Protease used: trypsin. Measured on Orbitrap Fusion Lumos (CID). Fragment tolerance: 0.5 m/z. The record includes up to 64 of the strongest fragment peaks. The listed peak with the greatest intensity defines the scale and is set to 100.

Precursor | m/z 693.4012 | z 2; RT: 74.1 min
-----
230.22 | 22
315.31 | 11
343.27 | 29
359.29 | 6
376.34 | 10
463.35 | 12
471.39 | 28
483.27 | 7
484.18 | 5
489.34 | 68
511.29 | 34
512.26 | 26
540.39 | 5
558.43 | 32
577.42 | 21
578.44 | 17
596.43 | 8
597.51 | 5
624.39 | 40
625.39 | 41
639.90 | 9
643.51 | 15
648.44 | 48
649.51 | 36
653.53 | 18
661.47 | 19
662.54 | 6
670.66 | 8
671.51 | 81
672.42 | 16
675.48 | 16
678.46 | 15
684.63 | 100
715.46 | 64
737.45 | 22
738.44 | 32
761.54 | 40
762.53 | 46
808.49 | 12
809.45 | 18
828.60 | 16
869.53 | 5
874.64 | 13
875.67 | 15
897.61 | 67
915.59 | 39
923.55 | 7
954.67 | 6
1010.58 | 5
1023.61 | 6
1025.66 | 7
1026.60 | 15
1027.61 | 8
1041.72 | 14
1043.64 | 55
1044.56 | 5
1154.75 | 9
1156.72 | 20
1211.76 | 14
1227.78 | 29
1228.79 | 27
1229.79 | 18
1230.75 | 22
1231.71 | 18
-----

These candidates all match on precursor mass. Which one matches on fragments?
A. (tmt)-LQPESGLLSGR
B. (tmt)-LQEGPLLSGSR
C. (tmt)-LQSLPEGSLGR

C fits best.

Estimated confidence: high, 99%
Explained peaks:
ion	m/z
a1	315.31
b1	343.27
b2	471.39
y5	489.34
b3-18	540.39
b3	558.43
a4	643.51
b4-18	653.53
b4	671.51
b4 13C	672.42
precursor-18(2+)	684.63
y7	715.46
y8	828.60
a6	869.53
b6	897.61
y9	915.59
b7	954.67
b8-18	1023.61
y10-18	1025.66
y10-17	1026.60
y10-17 13C	1027.61
b8	1041.72
y10	1043.64
y10 13C	1044.56
b9	1154.75
b10	1211.76